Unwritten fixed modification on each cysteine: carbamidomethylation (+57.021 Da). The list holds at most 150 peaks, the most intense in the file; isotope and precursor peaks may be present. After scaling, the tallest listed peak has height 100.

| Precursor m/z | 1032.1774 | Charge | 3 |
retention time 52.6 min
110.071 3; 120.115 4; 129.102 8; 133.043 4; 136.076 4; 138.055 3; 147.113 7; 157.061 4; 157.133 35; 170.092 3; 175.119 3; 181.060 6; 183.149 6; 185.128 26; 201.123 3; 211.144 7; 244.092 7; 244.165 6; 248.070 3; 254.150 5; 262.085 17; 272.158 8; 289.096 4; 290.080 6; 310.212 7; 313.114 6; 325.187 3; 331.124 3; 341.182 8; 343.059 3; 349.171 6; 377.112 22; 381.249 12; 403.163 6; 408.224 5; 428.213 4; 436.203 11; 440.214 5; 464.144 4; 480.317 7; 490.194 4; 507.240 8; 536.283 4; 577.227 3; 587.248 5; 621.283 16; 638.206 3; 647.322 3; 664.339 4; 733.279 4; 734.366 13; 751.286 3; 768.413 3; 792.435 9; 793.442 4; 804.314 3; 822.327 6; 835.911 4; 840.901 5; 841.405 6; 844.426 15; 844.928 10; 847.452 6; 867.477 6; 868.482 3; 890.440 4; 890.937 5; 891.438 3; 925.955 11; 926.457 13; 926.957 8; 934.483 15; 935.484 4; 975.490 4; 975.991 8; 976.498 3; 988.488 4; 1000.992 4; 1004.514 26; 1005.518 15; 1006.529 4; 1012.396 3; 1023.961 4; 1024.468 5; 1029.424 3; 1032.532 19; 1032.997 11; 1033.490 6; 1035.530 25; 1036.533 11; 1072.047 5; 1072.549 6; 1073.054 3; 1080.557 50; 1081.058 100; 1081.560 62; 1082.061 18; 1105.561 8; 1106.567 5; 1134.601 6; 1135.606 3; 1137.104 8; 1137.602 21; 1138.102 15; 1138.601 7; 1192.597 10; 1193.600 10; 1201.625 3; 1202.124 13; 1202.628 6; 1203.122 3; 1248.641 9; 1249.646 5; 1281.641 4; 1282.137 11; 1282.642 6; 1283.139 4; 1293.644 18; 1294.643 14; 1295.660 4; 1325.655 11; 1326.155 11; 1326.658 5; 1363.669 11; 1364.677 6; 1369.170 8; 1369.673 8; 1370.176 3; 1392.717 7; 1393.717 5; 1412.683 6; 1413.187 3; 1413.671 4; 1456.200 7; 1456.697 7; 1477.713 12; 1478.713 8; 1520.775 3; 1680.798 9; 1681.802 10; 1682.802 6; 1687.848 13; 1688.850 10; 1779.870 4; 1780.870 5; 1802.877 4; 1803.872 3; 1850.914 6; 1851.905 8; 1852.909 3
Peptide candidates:
1. AISSSSCELPLVAVCQVTSTPDKQQNFK (99%)
Modified residues: only the fixed ones; Molecular formula: C131H216N36O46S2; Precursor mass error: -0.2 ppm; Backbone bonds with an ion: 21 of 27; Observed mass: 3093.510 Da; Stretches of unproven order: A1-I2, P10-L11, P21-D22, N26-F27
Fragment assignments: 129.102 is y1-H2O, 133.043 is C(cam) immonium, 147.113 is y1, 157.133 is a2, 185.128 is b2, 244.165 is a3, 254.150 is b3-H2O, 272.158 is b3, 310.212 is internal-PLV, 341.182 is b4-H2O, 377.112 is internal-SCE, 381.249 is internal-PLVA, 403.163 is internal-CEL, 408.224 is y3, 428.213 is b5-H2O, 464.144 is internal-SSCE, 480.317 is internal-PLVAV, 490.194 is internal-SCEL, 536.283 is y4, 647.322 is y11++, 664.339 is y5, 792.435 is y6, 793.442 is y6 iso1, 804.314 is b8-H2O, 822.327 is b8, 840.901 is y14++, 841.405 is y14++ iso1, 890.440 is y15++, 890.937 is y15++ iso1, 891.438 is y15++ iso2, 925.955 is y16++, 926.457 is y16++ iso1, 926.957 is y16++ iso2, 975.490 is y17++, 975.991 is y17++ iso1, 976.498 is y17++ iso2, 1004.514 is y8, 1005.518 is y8 iso1, 1006.529 is y8 iso2, 1072.047 is y19-NH3++, 1072.549 is y19-NH3++ iso1, 1073.054 is y19-NH3++ iso2, 1080.557 is y19++, 1081.058 is y19++ iso1, 1081.560 is y19++ iso2, 1082.061 is y19++ iso3, 1105.561 is y9, 1106.567 is y9 iso1, 1137.104 is y20++, 1137.602 is y20++ iso1, 1138.102 is y20++ iso2, 1138.601 is y20++ iso3, 1192.597 is y10, 1193.600 is y10 iso1, 1201.625 is y21++, 1281.641 is y22++, 1282.137 is y22++ iso1, 1282.642 is y22++ iso2, 1283.139 is y22++ iso3, 1293.644 is y11, 1294.643 is y11 iso1, 1392.717 is y12, 1393.717 is y12 iso1, 1520.775 is y13, 1680.798 is y14, 1681.802 is y14 iso1, 1682.802 is y14 iso2, 1779.870 is y15, 1780.870 is y15 iso1, 1850.914 is y16, 1851.905 is y16 iso1, 1852.909 is y16 iso2

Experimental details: Organism(s): Homo sapiens. Deep label-free proteomics of cardiac biopsies taken during mitral valve surgery from patients with mitral valve regurgitation and dilated left atrium but no atrial fibrillation, comparing right atrium, left atrium and left ventricle. These runs cover only right atrial biopsies from three individuals, each pre-fractionated into 12 high-pH fractions. Conditions of this sample: material: right atrium biopsy; clinical group: mitral valve regurgitation; fraction: 4. Protein digestion was performed with trypsin. The fragmentation method was HCD, and the measurements were made on Q Exactive.